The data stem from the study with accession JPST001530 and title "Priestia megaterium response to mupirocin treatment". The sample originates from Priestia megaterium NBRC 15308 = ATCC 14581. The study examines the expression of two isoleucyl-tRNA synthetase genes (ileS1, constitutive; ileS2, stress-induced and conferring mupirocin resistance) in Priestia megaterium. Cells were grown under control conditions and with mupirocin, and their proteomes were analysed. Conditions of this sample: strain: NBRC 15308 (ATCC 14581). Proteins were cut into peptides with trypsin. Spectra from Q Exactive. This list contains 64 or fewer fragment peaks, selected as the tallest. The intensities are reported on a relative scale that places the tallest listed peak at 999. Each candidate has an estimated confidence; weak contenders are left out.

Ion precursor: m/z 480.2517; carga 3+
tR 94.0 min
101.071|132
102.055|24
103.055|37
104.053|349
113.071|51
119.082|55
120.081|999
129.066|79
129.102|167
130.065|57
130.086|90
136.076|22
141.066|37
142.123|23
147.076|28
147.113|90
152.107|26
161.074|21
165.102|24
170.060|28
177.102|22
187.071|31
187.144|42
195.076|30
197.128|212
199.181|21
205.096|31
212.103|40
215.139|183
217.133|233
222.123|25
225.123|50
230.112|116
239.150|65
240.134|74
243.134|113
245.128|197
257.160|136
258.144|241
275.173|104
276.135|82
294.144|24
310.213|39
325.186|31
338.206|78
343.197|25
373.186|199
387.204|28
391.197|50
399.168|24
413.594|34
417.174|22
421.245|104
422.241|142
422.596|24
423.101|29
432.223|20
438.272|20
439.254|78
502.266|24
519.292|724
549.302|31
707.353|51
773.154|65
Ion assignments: immonium F 120.081; y4 519.292; immonium M 104.053; y2-NH3 258.144; int PF-CO 217.133; int PFQ 373.186; int PF 245.128; a2 215.139; y1-H2O 129.102; y3 422.241; y2-H2O 257.160; immonium Q 101.071; int TQ 230.112; b2 243.134; y2 275.173; y1 147.113; y1-NH3 130.086; int QF 276.135; b3-H2O 338.206; b4-H2O 439.254; y6 707.353; b2-H2O 225.123; int TQ-H2O 212.103; int FG 205.096; int LTQ-H2O 325.186; int LTQ 343.197; y4-NH3 502.266; a1 102.055; int FG-CO 177.102
Top hit: ELLTQFGMPFQK
Posterior probability: 0.99
Monoisotopic mass: 1437.7326 Da | Precursor mass error: +0.4 ppm | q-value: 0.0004 | Organism: Priestia megaterium | Measured neutral mass: 1437.733 Da